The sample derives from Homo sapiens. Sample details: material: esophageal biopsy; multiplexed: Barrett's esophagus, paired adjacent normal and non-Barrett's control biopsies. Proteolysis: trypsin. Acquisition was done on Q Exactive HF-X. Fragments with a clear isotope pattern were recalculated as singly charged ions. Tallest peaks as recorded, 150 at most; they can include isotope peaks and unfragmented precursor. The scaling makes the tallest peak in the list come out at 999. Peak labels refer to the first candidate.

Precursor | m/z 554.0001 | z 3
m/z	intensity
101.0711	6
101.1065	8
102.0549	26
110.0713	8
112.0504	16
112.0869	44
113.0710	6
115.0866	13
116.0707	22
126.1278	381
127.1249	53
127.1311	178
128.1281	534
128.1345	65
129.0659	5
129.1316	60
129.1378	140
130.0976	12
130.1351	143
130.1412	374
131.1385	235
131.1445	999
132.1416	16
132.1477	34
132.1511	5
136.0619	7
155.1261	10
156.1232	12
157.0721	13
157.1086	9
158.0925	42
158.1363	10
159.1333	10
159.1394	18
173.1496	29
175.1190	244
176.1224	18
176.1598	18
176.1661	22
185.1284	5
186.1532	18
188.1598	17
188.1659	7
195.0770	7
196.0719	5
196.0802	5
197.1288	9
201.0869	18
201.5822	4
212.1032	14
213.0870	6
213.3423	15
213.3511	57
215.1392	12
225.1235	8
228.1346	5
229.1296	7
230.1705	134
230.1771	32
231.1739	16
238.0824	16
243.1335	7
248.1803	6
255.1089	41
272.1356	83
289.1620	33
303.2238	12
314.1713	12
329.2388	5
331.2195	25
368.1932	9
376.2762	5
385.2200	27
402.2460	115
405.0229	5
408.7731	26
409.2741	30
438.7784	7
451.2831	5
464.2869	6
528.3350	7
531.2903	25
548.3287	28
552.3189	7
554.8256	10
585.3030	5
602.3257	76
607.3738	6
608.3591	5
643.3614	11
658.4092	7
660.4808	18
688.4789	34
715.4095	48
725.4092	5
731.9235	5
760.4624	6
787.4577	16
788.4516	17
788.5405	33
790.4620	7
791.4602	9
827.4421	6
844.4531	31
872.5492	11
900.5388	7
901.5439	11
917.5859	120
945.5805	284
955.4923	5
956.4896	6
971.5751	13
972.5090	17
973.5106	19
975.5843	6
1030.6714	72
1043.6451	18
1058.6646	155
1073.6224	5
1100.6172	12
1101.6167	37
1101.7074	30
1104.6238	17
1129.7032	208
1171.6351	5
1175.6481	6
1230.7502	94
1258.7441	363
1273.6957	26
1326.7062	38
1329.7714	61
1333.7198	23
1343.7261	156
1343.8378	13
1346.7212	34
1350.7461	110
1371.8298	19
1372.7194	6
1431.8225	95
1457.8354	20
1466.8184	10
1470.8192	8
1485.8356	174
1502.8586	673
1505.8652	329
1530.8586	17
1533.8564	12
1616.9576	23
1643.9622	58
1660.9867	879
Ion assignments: y1+ at 175.1190, y2+ at 289.1620, y3+ at 402.2460, y4+ at 531.2903, y5+ at 602.3257, y6+ at 715.4095, y7+ at 844.4531, y8+ at 972.5090, y9+ at 1329.7714, b1+ at 331.2195, b2+ at 688.4789, b3++ at 408.7731, b4+ at 945.5805, b5+ at 1058.6646, b6+ at 1129.7032, b7+ at 1258.7441, b8+ at 1371.8298, y1-H2O+ at 157.1086, y1-NH3+ at 158.0925, y2-NH3+ at 272.1356, y3-NH3+ at 385.2200, y5-NH3+ at 585.3030, y8-NH3+ at 955.4923, b4-H2O++ at 464.2869, a1+ at 303.2238, a2+ at 660.4808, a3+ at 788.5405, a4+ at 917.5859, a5+ at 1030.6714, a6+ at 1101.7074, a7+ at 1230.7502, a8+ at 1343.8378, parent-NH3+++ at 548.3287, internal EIA at 314.1713, imm. Q at 101.0711, imm. E at 102.0549, imm. R-NH3 at 112.0869, whole tag at 230.1705, reporter at 126.1278, reporter at 127.1249, reporter at 127.1311, reporter at 128.1281, reporter at 128.1345, reporter at 129.1316, reporter at 129.1378, reporter at 130.1351, reporter at 130.1412, reporter at 131.1385, reporter at 131.1445, reporter isotope at 132.1416, reporter isotope at 132.1477, y1+ isotope at 176.1224, whole tag isotope at 231.1739, y8-NH3+ isotope at 956.4896, y8+ isotope at 973.5106
Candidates:
1. [+229.1629]-TK[+229.1629]QEIAEINR	0.99
PTMs: a TMT 6/10/11-plex tag on the N-terminus and a TMT 6/10/11-plex tag on K2
Mass error: +3.8 ppm
Backbone bonds with an ion: 9 of 9
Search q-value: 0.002
Observed mass: 1658.978 Da
Specificity: one end was not made by the enzyme